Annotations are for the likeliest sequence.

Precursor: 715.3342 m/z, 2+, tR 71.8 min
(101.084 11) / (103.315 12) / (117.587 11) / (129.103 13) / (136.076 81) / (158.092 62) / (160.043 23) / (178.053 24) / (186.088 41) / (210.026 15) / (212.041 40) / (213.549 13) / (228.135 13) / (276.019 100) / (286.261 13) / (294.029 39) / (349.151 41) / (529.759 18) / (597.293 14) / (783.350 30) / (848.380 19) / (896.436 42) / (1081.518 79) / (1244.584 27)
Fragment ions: y5 = 597.293; y7 +DA = 783.350; y8 +L = 896.436; y10 +GQ = 1081.518; y11 +Y = 1244.584; b2 +NA = 186.088; b3 +Y = 349.151; y1-H2O = 129.103; a2 = 158.092; imm. Y = 136.076
Putative peptide: NAYGQLDASEAYK, good
Formula: C62H92N16O23
Intensity explained: 55%
From protein: Uncharacterized membrane protein YHL071W (YHL017W, P38745)
Position in protein: 179-191
Measured neutral mass: 1428.654 Da

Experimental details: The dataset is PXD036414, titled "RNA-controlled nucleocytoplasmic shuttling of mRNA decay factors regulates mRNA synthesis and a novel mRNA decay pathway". Sample origin: Saccharomyces cerevisiae. Recorded for this sample: treatment: anti-FLAG pull-down (bait Xrn1-FLAG); extract: SDS-PAGE in-gel tryptic digest. The protease here was trypsin. Setup: Q Exactive, HCD.